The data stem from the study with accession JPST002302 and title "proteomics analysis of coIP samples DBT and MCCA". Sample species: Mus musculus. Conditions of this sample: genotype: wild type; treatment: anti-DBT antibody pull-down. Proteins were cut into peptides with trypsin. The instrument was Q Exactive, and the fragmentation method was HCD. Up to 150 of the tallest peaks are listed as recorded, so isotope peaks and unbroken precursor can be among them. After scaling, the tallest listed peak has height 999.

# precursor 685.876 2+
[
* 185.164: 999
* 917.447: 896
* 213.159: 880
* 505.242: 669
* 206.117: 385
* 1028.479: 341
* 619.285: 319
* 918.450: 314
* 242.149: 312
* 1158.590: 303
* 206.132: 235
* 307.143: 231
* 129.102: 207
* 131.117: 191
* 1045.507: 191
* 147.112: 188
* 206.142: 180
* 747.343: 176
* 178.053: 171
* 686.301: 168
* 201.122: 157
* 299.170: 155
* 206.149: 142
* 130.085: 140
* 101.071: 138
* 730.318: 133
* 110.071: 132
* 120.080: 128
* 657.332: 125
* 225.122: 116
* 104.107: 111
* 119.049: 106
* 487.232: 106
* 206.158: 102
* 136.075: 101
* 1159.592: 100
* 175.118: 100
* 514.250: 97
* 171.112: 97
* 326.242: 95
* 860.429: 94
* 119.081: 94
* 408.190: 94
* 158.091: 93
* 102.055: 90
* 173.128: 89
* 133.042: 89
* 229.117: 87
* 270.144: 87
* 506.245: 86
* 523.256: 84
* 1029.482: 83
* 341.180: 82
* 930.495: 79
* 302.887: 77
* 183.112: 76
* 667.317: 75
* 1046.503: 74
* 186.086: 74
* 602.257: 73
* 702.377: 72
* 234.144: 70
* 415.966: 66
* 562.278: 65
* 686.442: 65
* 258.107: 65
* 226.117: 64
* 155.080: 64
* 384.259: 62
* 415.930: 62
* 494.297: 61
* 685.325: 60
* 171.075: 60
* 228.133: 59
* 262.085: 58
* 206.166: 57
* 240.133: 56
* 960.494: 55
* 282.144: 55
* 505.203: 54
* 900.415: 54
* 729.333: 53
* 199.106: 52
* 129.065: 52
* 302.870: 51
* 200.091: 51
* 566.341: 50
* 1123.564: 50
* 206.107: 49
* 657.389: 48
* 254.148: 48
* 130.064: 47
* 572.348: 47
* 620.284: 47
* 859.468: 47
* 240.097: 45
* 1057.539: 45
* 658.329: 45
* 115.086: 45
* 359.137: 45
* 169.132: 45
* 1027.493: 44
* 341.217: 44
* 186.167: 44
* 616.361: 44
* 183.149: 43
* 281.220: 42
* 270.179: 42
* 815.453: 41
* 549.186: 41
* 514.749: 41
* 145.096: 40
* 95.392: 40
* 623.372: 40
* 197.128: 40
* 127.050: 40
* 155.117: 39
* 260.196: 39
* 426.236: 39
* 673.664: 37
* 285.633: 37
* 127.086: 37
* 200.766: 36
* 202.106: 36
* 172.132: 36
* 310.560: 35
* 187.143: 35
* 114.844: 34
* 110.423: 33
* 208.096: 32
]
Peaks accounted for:
- 101.07: immonium Q
- 129.10: y1-H2O
- 130.09: y1-NH3
- 133.04: immonium C(cam)
- 147.11: y1
- 158.09: internal-QG-CO
- 171.11: internal-GL
- 185.16: a2
- 186.09: internal-QG
- 186.17: a2 iso1
- 199.11: internal-PT
- 213.16: b2
- 242.15: internal-LQ
- 262.09: internal-TC[Carbamidomethyl]
- 299.17: internal-LQG
- 307.14: y2
- 326.24: b3
- 341.22: internal-VLQ
- 359.14: internal-PTC[Carbamidomethyl]
- 408.19: y3
- 487.23: y4-H2O
- 494.30: b5-NH3
- 505.24: y4
- 506.25: y4 iso1
- 514.25: y9-H2O 2+
- 514.75: y9-H2O 2+ iso1
- 523.26: y9 2+
- 602.26: y5-NH3
- 619.29: y5
- 620.28: y5 iso1
- 729.33: y6-H2O
- 730.32: y6-NH3
- 747.34: y6
- 860.43: y7
- 900.42: y8-NH3
- 917.45: y8
- 918.45: y8 iso1
- 1027.49: y9-H2O
- 1028.48: y9-NH3
- 1029.48: y9-NH3 iso1
- 1045.51: y9
- 1046.50: y9 iso1
- 1158.59: y10
- 1159.59: y10 iso1
Best hit: LVLQGLQNPTC[Carbamidomethyl]K
Confidence: 99%
Next best: none close
Modifications: carbamidomethylation on C11
Formula: C59H103N17O18S
Calculated monoisotopic mass: 1369.7388 Da
Intensity explained: 57%
Bonds covered: 10 of 11
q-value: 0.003
Species: Mus musculus
Cleavage: one end was not made by the enzyme
Stretches of unproven order: L1-V2